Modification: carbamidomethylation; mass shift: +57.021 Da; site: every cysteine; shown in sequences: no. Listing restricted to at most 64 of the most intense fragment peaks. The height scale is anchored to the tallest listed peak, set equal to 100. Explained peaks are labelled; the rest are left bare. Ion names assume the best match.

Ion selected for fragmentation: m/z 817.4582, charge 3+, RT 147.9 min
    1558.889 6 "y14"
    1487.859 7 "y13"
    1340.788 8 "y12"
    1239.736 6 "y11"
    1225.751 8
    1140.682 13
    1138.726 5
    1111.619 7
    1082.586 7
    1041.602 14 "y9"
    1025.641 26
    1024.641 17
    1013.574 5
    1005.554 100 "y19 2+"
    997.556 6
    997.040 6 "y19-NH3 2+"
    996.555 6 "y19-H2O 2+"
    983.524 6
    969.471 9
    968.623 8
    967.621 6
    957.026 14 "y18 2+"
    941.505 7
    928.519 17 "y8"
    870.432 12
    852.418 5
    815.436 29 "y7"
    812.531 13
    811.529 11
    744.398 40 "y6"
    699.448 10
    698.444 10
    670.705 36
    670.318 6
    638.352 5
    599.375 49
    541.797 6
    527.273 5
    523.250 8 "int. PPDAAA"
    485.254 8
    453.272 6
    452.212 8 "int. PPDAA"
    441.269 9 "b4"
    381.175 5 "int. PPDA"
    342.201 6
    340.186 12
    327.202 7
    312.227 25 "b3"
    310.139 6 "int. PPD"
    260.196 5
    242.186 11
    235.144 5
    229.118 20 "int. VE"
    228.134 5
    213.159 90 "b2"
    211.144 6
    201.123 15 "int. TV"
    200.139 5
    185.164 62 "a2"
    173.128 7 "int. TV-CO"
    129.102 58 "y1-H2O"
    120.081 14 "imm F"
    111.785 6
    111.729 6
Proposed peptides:
  IVVEPPDAAAFTVVLLAPSRQEK (confidence 99%)
Modifications: none | Molecular formula: C112H184N28O33 | Calculated mass: 2449.3581 Da | Error: -2.2 ppm | Matched intensity: 60% | Cleavages seen: 12 of 22 | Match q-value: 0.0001 | Residues the ladder does not order: I1-V2, P6-A9, P18-K23
Further peaks fit a co-eluting peptide: IKPSTLQVENISIGGVLVPLELK [z=3] - 242.186 -> b2, 260.196 -> y2, 599.375 -> y5, 698.444 -> y6, 811.529 -> y7, 967.621 -> y9, 1024.641 -> y10

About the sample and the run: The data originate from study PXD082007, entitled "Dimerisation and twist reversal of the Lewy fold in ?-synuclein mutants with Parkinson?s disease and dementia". Organism: Homo sapiens. Sample conditions: material: brain; extract: sarkosyl-insoluble fraction; method: label-free LC-MS/MS, Q Exactive Plus. Digested with trypsin. Note that fragmentation was by HCD.